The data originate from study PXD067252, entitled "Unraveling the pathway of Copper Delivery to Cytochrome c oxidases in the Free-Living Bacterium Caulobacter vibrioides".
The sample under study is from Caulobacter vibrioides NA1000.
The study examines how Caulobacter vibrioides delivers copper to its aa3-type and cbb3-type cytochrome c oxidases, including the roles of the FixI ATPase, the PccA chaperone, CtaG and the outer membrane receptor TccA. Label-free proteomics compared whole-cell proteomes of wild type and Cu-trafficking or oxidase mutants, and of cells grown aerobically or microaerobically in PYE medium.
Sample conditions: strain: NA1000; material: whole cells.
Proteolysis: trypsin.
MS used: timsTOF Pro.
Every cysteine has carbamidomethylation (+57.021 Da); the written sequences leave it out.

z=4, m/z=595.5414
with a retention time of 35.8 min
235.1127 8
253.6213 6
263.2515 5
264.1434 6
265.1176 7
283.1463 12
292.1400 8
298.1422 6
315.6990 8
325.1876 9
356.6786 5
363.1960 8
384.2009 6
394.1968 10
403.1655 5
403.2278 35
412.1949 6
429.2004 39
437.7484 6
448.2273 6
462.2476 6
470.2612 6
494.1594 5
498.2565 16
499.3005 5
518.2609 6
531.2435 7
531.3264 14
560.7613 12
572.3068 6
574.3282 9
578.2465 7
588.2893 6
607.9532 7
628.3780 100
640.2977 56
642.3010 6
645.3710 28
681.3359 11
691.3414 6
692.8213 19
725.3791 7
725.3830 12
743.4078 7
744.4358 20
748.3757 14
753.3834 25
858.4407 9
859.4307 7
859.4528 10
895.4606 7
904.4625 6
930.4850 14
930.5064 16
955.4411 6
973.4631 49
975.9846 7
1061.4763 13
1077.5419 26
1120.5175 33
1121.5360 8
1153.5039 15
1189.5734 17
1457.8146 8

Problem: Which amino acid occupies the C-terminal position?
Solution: Residue: arginine (R).

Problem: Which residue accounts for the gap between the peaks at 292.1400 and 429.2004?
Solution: A difference of 137.0604 is observed; it matches histidine (H), residue mass 137.0589.

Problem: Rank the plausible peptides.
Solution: {"HPGHPNLLETYFDDDPKVER": "99%"}

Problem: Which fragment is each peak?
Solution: 403.2278 is y3 | 531.3264 is y4 | 628.3780 is y5 | 743.4078 is y6 | 858.4407 is y7 | 973.4631 is y8 | 1120.5175 is y9 | 560.7613 is y9++ | 642.3010 is y10++ | 692.8213 is y11++ | 975.9846 is y16++ | 1121.5360 is y19++ | 292.1400 is b3 | 429.2004 is b4 | 640.2977 is b6 | 753.3834 is b7 | 498.2565 is b9++ | 725.3830 is y6-H2O | 363.1960 is y6-H2O++ | 955.4411 is y8-H2O | 264.1434 is a3 | 265.1176 is TY internal | 325.1876 is PNL internal | 462.2476 is HPNL internal | 470.2612 is NLLE internal

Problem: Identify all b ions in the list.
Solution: b3, b4, b6, b7 and b9.

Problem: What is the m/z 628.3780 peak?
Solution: At m/z 628.3780 the ion is y5, which denotes the last 5 residues (PKVER), charge 1+.

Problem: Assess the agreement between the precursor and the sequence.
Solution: Theory gives m/z 595.5396; the error is then +3.1 ppm.